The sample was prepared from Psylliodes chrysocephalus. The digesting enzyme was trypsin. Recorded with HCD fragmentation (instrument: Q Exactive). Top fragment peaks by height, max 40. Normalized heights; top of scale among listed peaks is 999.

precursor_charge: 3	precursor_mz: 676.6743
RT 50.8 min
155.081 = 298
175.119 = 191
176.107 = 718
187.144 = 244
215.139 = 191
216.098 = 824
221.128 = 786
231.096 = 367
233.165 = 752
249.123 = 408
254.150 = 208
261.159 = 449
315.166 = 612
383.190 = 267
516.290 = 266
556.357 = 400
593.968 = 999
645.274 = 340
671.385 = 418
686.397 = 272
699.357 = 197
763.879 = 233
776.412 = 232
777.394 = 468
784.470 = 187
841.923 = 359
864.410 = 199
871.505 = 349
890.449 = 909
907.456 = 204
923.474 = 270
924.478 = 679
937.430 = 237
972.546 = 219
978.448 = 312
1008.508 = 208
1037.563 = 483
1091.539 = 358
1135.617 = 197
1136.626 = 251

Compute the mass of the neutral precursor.
The expression (m/z − 1.00728) × 3 evaluates to 2027.001 Da.

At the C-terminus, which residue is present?
K, that is, lysine.

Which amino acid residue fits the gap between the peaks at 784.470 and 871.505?
A gap of 87.035 fits serine (S), residue mass 87.032.

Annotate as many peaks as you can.
556.357	y5
671.385	y6
784.470	y7
871.505	y8
972.546	y9
1135.617	y10
699.357	y12 2+
763.879	y13 2+
841.923	y15 2+
890.449	y16 2+
593.968	y16 3+
249.123	b2
221.128	a2
254.150	int PGV
1136.626	y10 isotope

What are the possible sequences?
{"FTPGVEFDYTSLN(deam)GRPVK": "99%"}